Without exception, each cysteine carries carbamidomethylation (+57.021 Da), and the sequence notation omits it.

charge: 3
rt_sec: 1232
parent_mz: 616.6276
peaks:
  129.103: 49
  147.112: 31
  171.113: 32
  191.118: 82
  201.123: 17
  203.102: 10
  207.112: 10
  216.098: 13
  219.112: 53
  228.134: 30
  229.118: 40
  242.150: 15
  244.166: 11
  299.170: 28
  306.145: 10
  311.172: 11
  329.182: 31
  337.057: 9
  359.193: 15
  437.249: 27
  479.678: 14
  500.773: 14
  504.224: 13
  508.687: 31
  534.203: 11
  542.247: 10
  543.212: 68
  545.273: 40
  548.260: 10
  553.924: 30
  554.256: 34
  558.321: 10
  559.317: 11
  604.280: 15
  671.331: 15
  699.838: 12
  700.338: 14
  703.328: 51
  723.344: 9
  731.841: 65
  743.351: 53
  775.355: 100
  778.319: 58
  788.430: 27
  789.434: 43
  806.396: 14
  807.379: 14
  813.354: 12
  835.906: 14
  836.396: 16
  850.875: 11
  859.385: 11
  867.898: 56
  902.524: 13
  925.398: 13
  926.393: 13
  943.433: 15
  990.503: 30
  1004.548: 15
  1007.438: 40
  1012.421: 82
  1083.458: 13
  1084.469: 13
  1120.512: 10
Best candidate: LGQSGPTSLGHNM[Oxidation]DVYR - 99%
Mods: oxidation on M13 | Chemical formula: C77H122N24O27S | Calculated monoisotopic mass: 1846.8632 Da | Matched intensity: 35%
Peak identities: y14++ at 775.355, y13++ at 731.841, y16++ at 867.898, y14-CH4SO++ at 743.351, y12++ at 703.328, y8+ at 1007.438, b2+ at 171.113, b3+ at 299.170, y3+ at 437.249, int. TSLG at 359.193, y10++ at 604.280, y8-CH4SO+ at 943.433, y12-CH4SO++ at 671.331, y13-CH4SO++ M+1 at 700.338, y8++ at 504.224, y13-CH4SO++ at 699.838, y6+ at 813.354, y16-NH3++ at 859.385, y9+ at 1120.512

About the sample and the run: The sample comes from Nezara viridula. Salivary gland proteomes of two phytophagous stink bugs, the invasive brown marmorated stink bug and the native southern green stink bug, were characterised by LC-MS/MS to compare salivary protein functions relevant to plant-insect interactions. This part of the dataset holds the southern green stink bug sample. Sample conditions: material: salivary glands; sex and stage: mature female; extract: soluble protein extract, trypsin digest. Enzymatic digestion was performed using trypsin. Note that the instrument was Q Exactive Plus.